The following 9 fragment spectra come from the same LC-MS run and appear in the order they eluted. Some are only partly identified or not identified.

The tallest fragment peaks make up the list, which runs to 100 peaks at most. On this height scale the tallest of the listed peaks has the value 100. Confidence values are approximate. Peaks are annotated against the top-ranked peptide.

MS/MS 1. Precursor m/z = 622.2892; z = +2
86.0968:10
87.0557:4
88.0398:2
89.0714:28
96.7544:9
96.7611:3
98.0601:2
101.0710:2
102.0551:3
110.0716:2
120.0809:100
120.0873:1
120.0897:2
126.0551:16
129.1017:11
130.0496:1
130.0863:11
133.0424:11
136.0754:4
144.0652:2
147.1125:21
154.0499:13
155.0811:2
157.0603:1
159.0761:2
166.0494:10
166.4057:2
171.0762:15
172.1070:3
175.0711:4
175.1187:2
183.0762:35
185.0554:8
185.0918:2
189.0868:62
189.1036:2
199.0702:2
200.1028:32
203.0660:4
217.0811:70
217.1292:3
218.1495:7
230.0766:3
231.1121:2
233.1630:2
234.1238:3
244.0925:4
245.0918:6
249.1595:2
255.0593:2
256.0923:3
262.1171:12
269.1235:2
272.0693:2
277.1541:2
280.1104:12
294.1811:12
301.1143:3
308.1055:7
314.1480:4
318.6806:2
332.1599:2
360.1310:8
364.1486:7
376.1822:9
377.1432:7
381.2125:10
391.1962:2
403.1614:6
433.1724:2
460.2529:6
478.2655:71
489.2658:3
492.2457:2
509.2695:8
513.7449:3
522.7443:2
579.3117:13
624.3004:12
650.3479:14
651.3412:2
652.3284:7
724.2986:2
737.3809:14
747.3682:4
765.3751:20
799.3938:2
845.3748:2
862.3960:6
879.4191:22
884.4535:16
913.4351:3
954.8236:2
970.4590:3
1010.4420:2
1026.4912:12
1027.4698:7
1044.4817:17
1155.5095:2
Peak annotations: 147.1125: y1 +K; 294.1811: y2 +F; 381.2125: y3 +S; 478.2655: y4 +P; 579.3117: y5 +T; 650.3479: y6 +A; 765.3751: y7 +D; 879.4191: y8 +N; 1026.4912: y9 +F; 513.7449: y9 2+; 217.0811: b2 +SE; 364.1486: b3 +F; 129.1017: y1-H2O; 130.0863: y1-NH3; 277.1541: y2-NH3; 460.2529: y4-H2O; 747.3682: y7-H2O; 862.3960: y8-NH3; 199.0702: b2-H2O; 189.0868: a2; 185.0918: internal PS; 230.0766: internal ND; 234.1238: internal FN-CO; 262.1171: internal FN; 301.1143: internal NDA; 314.1480: internal PSF-H2O; 332.1599: internal PSF; 377.1432: internal FND; 87.0557: imm N; 88.0398: imm D; 102.0551: imm E; 120.0809: imm F
Shortlist:
#1 SEFNDATPSFK as its M+1 isotope | 0.99

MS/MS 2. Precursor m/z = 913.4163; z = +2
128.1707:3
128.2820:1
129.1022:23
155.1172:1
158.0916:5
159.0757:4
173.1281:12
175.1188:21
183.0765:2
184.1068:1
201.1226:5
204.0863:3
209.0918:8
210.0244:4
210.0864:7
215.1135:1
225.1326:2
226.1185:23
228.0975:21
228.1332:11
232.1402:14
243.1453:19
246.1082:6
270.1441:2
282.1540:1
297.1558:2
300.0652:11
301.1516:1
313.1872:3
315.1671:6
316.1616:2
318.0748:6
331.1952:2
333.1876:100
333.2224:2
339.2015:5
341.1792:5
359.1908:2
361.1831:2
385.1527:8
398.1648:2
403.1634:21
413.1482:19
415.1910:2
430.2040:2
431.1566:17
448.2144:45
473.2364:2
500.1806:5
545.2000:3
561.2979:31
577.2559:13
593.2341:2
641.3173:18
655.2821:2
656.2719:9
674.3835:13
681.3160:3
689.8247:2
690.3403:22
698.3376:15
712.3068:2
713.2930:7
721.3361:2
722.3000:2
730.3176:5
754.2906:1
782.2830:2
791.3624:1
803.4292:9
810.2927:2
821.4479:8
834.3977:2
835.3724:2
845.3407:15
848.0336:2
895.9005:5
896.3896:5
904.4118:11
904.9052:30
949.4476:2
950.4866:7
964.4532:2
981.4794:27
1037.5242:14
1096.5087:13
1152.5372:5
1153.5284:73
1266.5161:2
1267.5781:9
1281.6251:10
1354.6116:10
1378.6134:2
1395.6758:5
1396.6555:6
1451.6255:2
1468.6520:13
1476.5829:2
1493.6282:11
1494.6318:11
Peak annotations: 175.1188: y1 +R; 232.1402: y2 +G; 333.1876: y3 +T; 448.2144: y4 +D; 561.2979: y5 +L; 674.3835: y6 +I; 821.4479: y7 +F; 981.4794: y8 +C(+57.02); 1096.5087: y9 +D; 1153.5284: y10 +G; 1281.6251: y11 +K; 641.3173: y11 2+; 1395.6758: y12 +N; 698.3376: y12 2+; 318.0748: b3 +C(+39.99)SS; 431.1566: b4 +L; 545.2000: b5 +N; 730.3176: b7 +KG; 845.3407: b8 +D; 1378.6134: b12; 1493.6282: b13 +D; 158.0916: y1-NH3; 215.1135: y2-NH3; 316.1616: y3-NH3; 430.2040: y4-H2O; 964.4532: y8-NH3; 689.8247: y12-NH3 2+; 300.0652: b3-H2O; 413.1482: b4-H2O; 655.2821: b6-H2O; 656.2719: b6-NH3; 712.3068: b7-H2O; 713.2930: b7-NH3; 403.1634: a4; 904.4118: precursor-H2O 2+; 904.9052: precursor-NH3 2+; 159.0757: internal TG; 173.1281: internal SL-CO; 201.1226: internal SL; 228.1332: internal LN; 243.1453: internal NK; 297.1558: internal SLN-H2O; 301.1516: internal KGD; 315.1671: internal SLN; 415.1910: internal NKGD; 1494.6318: b13 13C
Shortlist:
#1 C(+39.99)SSLNKGDC(+57.02)FILDTGR | 0.70
#2 other | 0.30

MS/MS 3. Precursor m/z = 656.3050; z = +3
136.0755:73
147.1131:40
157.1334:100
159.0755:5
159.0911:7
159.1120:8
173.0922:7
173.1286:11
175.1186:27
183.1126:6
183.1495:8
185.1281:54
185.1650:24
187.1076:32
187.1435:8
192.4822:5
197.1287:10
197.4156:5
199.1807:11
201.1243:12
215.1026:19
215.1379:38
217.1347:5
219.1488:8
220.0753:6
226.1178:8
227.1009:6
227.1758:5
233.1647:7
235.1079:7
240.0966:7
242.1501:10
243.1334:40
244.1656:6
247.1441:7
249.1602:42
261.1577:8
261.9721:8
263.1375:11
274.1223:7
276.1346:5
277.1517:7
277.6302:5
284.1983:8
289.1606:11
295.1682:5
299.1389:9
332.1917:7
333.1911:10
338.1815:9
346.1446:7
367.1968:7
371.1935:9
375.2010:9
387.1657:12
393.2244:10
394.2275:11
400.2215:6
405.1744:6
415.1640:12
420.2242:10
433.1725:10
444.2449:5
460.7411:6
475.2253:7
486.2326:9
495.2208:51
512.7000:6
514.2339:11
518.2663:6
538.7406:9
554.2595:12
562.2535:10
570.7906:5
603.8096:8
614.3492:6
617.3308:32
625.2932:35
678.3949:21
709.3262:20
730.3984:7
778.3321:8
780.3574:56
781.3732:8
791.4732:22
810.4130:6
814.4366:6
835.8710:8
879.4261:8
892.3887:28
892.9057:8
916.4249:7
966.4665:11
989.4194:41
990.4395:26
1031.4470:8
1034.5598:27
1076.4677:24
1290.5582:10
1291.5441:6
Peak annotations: 147.1131: y1 +K; 333.1911: y2 +W; 420.2242: y3 +S; 778.3321: y6 +DNE; 892.3887: y7 +N; 989.4194: y8 +P; 495.2208: y8 2+; 1076.4677: y9 +S; 538.7406: y9 2+; 243.1334: b2 +IE; 371.1935: b3 +Q; 518.2663: b4 +F; 617.3308: b5 +V; 215.1379: a2; 375.2010: internal QFV; 387.1657: internal EQF-H2O; 405.1744: internal EQF; 159.0911: imm W
Shortlist:
#1 IEQFVLC(+57.02)SPNDNESWK as its M+1 isotope | 0.99

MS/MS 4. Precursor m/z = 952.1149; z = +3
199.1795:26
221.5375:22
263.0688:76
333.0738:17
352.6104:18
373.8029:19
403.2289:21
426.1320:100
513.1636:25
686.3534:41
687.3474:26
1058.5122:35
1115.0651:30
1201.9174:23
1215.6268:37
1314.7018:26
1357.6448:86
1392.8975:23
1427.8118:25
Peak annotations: 403.2289: y3 +IDR; 1357.6448: y12; 263.0688: b2 +M(+15.99)D; 426.1320: b3 +Y; 513.1636: b4 +S
Shortlist:
#1 M(+15.99)DYSIINEGDLTKPC(+57.02)TAEIPADIDR as its M+1 isotope | 0.80
#2 M(+15.99)DYSIIN(+0.98)EGDLTKPC(+57.02)TAEIPADIDR | 0.05
The 1 Da shift has two readings: isotope or deamidation.

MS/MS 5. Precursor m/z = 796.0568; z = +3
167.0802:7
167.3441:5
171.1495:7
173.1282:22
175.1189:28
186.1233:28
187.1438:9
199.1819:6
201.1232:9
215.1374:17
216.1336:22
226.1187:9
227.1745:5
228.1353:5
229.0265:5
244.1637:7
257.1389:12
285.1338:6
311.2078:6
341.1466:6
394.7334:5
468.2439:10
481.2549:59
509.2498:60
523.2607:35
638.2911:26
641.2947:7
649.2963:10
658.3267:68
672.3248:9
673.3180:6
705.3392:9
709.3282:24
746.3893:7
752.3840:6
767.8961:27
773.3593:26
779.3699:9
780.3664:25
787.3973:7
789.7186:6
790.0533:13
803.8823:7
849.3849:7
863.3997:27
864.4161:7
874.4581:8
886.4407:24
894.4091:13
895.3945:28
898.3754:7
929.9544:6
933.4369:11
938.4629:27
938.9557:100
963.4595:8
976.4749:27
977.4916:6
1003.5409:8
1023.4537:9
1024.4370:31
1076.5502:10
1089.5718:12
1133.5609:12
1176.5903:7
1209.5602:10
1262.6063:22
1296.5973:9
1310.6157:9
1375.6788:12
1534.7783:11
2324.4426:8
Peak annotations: 175.1189: y1 +R; 658.3267: y5; 773.3593: y6 +D; 886.4407: y7 +L; 672.3248: y12 2+; 201.1232: b2 +SI; 641.2947: y5-NH3; 173.1282: a2; 789.7186: precursor-H2O 3+; 790.0533: precursor-NH3 3+
Shortlist:
#1 SIPASEQTVEDGATLLDPAWER as its M+1 isotope | 0.90

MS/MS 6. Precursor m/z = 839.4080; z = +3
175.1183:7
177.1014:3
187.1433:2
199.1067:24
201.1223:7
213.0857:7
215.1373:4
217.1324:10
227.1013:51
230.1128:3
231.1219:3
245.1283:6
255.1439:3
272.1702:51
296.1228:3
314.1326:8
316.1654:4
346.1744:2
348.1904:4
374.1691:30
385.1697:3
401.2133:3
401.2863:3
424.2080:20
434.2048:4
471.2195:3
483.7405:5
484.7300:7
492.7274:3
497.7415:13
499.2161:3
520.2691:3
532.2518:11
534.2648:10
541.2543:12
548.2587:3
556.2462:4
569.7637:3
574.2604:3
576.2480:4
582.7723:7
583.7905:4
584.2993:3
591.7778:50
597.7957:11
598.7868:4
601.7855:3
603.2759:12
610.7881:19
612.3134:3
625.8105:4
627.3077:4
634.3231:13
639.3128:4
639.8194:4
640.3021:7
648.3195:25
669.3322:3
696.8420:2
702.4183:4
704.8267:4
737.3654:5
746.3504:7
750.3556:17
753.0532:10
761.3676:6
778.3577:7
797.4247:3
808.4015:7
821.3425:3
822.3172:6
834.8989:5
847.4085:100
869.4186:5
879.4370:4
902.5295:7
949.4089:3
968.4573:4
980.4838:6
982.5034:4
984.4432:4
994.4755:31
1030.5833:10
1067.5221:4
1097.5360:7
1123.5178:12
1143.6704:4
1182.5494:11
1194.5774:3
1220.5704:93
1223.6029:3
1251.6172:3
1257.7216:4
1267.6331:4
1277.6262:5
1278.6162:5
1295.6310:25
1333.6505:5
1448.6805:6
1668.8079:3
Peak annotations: 175.1183: y1 +R; 272.1702: y2 +P; 401.2133: y3 +E; 532.2518: y4 +M; 750.3556: y6 +FA; 847.4085: y7 +P; 424.2080: y7 2+; 994.4755: y8 +F; 497.7415: y8 2+; 1123.5178: y9 +E; 1220.5704: y10 +P; 610.7881: y10 2+; 1333.6505: y11 +I; 1448.6805: y12 +D; 199.1067: b2 +TP; 314.1326: b3 +D; 385.1697: b4 +A; 499.2161: b5 +N; 627.3077: b6 +K; 968.4573: b9 +HGF; 484.7300: b9 2+; 1067.5221: b10 +V; 534.2648: b10 2+; 1182.5494: b11 +D; 591.7778: b11 2+; 1295.6310: b12 +I; 648.3195: b12 2+; 696.8420: b13 2+ +P; 761.3676: b14 2+ +E; 834.8989: b15 2+ +F; 255.1439: y2-NH3; 601.7855: y10-H2O 2+; 296.1228: b3-H2O; 746.3504: b7-H2O; 374.1691: b7-NH3 2+; 582.7723: b11-H2O 2+; 1277.6262: b12-H2O; 1278.6162: b12-NH3; 639.3128: b12-H2O 2+; 471.2195: a5; 1267.6331: a12; 213.0857: internal PD; 217.1324: internal FP-CO; 227.1013: internal PE; 245.1283: internal FP; 316.1654: internal PFA; 576.2480: internal PFAME; 639.8194: b12-H2O 2+ 13C
Shortlist:
#1 TPDANKHGFVDIPEFPFAMEPR as its M+1 isotope | 0.99

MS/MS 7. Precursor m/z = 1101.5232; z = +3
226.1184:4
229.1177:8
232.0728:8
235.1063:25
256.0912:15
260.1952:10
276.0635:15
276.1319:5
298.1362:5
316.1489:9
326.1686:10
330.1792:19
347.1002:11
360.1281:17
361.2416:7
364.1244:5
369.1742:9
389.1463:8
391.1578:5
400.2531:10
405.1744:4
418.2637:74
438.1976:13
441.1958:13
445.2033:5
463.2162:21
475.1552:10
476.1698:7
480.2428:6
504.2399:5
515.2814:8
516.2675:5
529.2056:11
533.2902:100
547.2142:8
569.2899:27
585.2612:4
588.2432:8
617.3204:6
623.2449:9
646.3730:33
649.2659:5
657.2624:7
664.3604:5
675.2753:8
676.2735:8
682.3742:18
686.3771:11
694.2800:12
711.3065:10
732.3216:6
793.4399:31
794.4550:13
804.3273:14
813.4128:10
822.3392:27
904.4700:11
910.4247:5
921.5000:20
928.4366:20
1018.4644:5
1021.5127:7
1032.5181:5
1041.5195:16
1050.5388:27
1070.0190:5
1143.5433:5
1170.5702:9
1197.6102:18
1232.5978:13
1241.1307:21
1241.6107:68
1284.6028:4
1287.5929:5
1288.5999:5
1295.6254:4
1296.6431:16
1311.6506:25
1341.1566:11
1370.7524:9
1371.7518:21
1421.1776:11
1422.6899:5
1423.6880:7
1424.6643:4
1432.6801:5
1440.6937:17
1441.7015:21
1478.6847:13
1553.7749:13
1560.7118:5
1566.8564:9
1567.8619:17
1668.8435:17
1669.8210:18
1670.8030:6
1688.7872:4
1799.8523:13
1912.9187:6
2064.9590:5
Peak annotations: 260.1952: y2 +IK; 361.2416: y3 +T; 418.2637: y4 +G; 533.2902: y5 +N(+0.98); 646.3730: y6 +L; 793.4399: y7 +F; 921.5000: y8 +Q; 1050.5388: y9 +E; 1197.6102: y10 +F; 1311.6506: y11 +N; 1440.6937: y12 +E; 1553.7749: y13 +I; 1799.8523: y15 +MD; 1912.9187: y16 +I; 235.1063: b2 +FS; 463.2162: b4 +LD; 623.2449: b5 +C(+57.02); 694.2800: b6 +A; 822.3392: b7 +Q; 1018.4644: b9 +PV; 400.2531: y4-H2O; 515.2814: y5-H2O; 516.2675: y5-NH3; 904.4700: y8-NH3; 1422.6899: y12-H2O; 1070.0190: y18-NH3 2+; 1232.5978: y21-NH3 2+; 330.1792: b3-H2O; 445.2033: b4-H2O; 676.2735: b6-H2O; 804.3273: b7-H2O; 226.1184: internal QP; 229.1177: internal LD; 232.0728: internal C(+57.02)A; 276.0635: internal DC(+57.02); 276.1319: internal QF; 298.1362: internal SLD-H2O; 316.1489: internal SLD; 326.1686: internal PVE; 347.1002: internal DC(+57.02)A; 389.1463: internal LDC(+57.02); 391.1578: internal ENF; 405.1744: internal FEQ; 441.1958: internal PVED; 475.1552: internal DC(+57.02)AQ; 504.2399: internal IENF; 569.2899: internal PVEDK; 682.3742: internal PVEDKI; 1423.6880: y12-H2O 13C; 1441.7015: y12 13C
Shortlist:
#1 FSLDC(+57.02)AQPVEDKIMDIENFEQFLN(+0.98)GTIK | 0.99

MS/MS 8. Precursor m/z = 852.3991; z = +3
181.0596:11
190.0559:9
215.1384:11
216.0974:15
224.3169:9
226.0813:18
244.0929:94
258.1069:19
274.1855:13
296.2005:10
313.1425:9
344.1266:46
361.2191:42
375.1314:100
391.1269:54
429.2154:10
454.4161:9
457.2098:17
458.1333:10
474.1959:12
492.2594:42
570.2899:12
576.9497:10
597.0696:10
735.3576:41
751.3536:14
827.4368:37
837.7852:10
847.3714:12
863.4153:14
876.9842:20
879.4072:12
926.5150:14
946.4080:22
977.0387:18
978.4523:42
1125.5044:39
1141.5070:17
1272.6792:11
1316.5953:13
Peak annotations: 274.1855: y2 +VR; 361.2191: y3 +S; 492.2594: y4 +M; 735.3576: y6 +GW; 863.4153: y7 +Q; 978.4523: y8 +D; 1125.5044: y9 +F; 244.0929: b2 +NE; 375.1314: b3 +M; 474.1959: b4 +V; 946.4080: b8; 1316.5953: b11 +IQE; 226.0813: b2-H2O; 216.0974: a2; 258.1069: internal QE; 457.2098: internal EMVP
Shortlist:
#1 NEMVPM(+15.99)DLIQELFDQGWMSVR as its M+1 isotope | 0.95

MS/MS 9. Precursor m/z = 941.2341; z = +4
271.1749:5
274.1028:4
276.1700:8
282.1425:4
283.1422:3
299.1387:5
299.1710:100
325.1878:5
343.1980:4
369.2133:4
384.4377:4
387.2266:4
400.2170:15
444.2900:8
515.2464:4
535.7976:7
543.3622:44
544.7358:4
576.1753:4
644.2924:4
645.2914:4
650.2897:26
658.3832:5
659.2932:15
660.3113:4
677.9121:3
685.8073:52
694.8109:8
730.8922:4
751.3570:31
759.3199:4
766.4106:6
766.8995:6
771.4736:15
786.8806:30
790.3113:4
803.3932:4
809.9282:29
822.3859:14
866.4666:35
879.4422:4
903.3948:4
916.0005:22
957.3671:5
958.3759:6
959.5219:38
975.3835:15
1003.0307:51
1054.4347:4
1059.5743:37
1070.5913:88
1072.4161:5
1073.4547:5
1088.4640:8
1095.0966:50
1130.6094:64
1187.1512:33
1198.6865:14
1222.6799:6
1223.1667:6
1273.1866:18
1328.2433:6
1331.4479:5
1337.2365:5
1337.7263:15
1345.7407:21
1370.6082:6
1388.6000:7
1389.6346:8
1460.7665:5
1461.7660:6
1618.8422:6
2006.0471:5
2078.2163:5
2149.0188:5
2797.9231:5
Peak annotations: 444.2900: y4; 543.3622: y5 +V; 658.3832: y6 +D; 771.4736: y7 +L; 1070.5913: y10 +PSD; 535.7976: y10 2+; 1198.6865: y11 +K; 1345.7407: y12 +F; 1460.7665: y13 +D; 730.8922: y13 2+; 766.4106: y14 2+ +A; 1618.8422: y15 +S; 809.9282: y15 2+; 866.4666: y16 2+ +L; 916.0005: y17 2+ +V; 959.5219: y18 2+ +S; 1003.0307: y19 2+ +S; 1059.5743: y20 2+ +L; 1095.0966: y21 2+ +A; 1130.6094: y22 2+ +A; 1187.1512: y23 2+ +I; 1222.6799: y24 2+ +A; 1273.1866: y25 2+ +T; 1337.2365: y26 2+ +Q; 299.1710: b3 +NAI; 400.2170: b4 +T; 515.2464: b5 +D; 644.2924: b6 +E; 759.3199: b7 +D; 975.3835: b9 +DT; 1088.4640: b10 +I; 1388.6000: b13 +QTA; 1328.2433: y26-H2O 2+; 282.1425: b3-NH3; 957.3671: b9-H2O; 958.3759: b9-NH3; 1370.6082: b13-H2O; 271.1749: a3; 274.1028: internal SAD; 276.1700: internal FK; 325.1878: internal TIQ-H2O; 343.1980: internal TIQ; 387.2266: internal LSSV; 645.2914: b6 13C; 1461.7660: y13 13C
Shortlist:
#1 NAITDEDDTIQTAIAALSSVLSADFKPSDLDVGIVR as its M+1 isotope | 0.99

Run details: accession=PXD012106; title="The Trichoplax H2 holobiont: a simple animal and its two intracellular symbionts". Sample: Trichoplax sp. H2. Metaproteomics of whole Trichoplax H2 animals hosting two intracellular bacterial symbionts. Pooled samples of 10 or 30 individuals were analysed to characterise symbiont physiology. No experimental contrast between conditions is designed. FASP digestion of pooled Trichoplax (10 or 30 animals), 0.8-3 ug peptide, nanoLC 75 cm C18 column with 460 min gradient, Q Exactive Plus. Recorded for this sample: material: whole animals. Proteins were digested with trypsin. MS/MS fragmentation: HCD.